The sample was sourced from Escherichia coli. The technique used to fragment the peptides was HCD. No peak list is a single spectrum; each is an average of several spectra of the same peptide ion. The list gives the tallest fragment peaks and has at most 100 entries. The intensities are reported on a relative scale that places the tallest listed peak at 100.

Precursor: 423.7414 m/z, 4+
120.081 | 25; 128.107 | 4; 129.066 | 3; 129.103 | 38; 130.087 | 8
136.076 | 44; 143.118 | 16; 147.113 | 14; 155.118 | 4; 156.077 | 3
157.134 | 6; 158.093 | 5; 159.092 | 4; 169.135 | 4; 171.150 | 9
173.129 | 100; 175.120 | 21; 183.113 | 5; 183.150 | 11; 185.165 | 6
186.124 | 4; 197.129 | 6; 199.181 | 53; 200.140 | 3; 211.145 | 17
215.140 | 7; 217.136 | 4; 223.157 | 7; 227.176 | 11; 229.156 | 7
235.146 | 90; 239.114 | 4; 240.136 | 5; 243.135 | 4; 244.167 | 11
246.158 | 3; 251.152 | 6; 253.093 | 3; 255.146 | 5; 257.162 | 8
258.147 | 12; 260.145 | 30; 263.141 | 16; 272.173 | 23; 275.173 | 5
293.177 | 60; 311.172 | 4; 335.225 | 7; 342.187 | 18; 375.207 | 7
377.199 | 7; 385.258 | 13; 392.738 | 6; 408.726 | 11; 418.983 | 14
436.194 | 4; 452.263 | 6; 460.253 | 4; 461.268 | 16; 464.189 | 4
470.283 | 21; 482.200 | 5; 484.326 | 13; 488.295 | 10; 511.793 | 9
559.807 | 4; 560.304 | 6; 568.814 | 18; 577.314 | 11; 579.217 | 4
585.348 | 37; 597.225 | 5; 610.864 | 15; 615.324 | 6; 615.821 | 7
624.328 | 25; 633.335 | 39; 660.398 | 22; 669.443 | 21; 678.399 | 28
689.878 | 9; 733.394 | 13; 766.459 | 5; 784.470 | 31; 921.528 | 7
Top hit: LLSLENTHN(+0.98)GKVLPR
Match probability: 99%
Could also be: none
Molecular formula: C74H126N22O23 | Intensity explained: 30%
Assignments: 158.093 y_1-17; 175.120 y_1; 199.181 a_2; 227.176 b_2; 255.146 y_2-17; 272.173 y_2; 335.225 y_6^2+; 385.258 y_3; 392.738 y_7^2+; 460.253 y_12^3+; 461.268 y_8^2+; 482.200 int(ENTH); 484.326 y_4; 511.793 y_9^2+; 559.807 y_10-18^2+; 560.304 y_10-17^2+; 568.814 y_10^2+; 624.328 y_11-18^2+; 633.335 y_11^2+; 669.443 y_6; 689.878 y_12^2+; 733.394 y_13^2+; 784.470 y_7; 921.528 y_8